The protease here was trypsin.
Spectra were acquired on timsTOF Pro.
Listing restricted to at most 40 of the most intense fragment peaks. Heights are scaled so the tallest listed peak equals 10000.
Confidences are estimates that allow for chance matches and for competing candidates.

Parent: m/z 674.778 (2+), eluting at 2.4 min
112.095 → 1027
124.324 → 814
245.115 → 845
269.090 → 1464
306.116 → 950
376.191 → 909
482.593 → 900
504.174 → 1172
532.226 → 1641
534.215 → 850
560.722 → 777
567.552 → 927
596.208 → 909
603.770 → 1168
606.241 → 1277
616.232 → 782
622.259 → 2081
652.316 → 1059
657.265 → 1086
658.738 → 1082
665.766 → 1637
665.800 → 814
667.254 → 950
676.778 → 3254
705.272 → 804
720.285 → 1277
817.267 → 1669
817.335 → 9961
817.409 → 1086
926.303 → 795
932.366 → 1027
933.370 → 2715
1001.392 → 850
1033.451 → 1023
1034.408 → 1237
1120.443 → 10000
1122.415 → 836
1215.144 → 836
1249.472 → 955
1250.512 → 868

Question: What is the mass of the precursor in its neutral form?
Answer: M = (m/z − 1.00728) × 2 = 1347.541 Da.

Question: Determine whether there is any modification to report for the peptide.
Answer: None to report.

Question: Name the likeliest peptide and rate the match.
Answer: VESTDPNDDSNR, probability 99%

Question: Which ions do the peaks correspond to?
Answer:
376.191: y3
606.241: y5
720.285: y6
817.335: y7
932.366: y8
1120.443: y10
560.722: y10(2+)
1249.472: y11
532.226: b5
616.232: y11-H2O(2+)
665.766: p-H2O(2+)

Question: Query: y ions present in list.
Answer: y3, y5, y6, y7, y8, y10 and y11.

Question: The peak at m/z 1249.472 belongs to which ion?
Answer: It is y11 at m/z 1249.472: the last 11 residues (ESTDPNDDSNR), charge 1+.